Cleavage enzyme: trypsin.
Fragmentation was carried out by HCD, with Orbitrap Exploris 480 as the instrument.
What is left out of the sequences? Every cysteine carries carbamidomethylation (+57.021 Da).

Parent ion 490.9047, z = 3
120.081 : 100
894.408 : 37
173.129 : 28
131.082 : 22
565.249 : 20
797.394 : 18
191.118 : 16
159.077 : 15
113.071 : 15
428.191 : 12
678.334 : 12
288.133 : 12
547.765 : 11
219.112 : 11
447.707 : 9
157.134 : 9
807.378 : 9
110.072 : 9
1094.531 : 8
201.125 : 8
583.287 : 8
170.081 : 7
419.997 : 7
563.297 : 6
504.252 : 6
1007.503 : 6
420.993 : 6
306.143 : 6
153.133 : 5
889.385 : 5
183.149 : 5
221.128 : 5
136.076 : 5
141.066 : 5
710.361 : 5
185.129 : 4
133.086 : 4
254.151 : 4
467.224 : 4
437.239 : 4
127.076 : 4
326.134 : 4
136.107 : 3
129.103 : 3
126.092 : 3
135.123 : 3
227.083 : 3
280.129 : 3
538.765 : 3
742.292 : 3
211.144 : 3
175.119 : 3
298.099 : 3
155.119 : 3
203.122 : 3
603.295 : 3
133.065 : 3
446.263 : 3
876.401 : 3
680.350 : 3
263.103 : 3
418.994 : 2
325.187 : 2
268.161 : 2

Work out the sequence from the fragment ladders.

Precursor m/z 490.9047 at 3+ works out to 1469.692 Da neutral mass.

Start at 19.018 (water plus a proton) and follow the y series from the C-terminus:
y1 153.133: +134.115 = K(+6.02)
y2 268.161: +115.028 = D
y3 428.191: +160.030 = C(+57.02)
y4 565.249: +137.058 = H
y5 678.334: +113.085 = L/I
y6 807.378: +129.044 = E
y7 894.408: +87.030 = S
y8 1007.503: +113.095 = L/I
y9 1094.531: +87.028 = S
From the final y ion to the full peptide (MH+): 376.17 = an open gap

b ladder from the N-terminus, baseline proton = 1.007:
b2 159.077: +158.070 = a mass that would fit A + S, or G + T
b3 306.143: +147.066 = F

The complement of y 1094.531 lies 71.03 from b 306.143: A

From these steps alone: [gap 158.070]FASLSELHCDK[+6.0201]. L = Leu or Ile.

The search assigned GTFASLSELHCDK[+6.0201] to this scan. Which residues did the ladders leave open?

GT accounts for the 158.070 gap (calc. 158.069).
Peptide mass: 1469.692 Da (calculated).

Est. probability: 99%
Peak annotations:
y1+: 153.133
y2+: 268.161
y3+: 428.191
y4+: 565.249
y5+: 678.334
y6+: 807.378
y7+: 894.408
y7++: 447.707
y8+: 1007.503
y8++: 504.252
y9+: 1094.531
y9++: 547.765
y10++: 583.287
b2+: 159.077
b3+: 306.143
y1-H2O+: 135.123
y1-NH3+: 136.107
y7-H2O+: 876.401
y9-H2O++: 538.765
b2-H2O+: 141.066
b3-H2O+: 288.133
a2+: 131.082
int. SL-CO: 173.129
int. FA-CO: 191.118
int. SL: 201.125
int. FA: 219.112
int. HC: 298.099
int. SELH: 467.224
Imm-H: 110.072
Imm-F: 120.081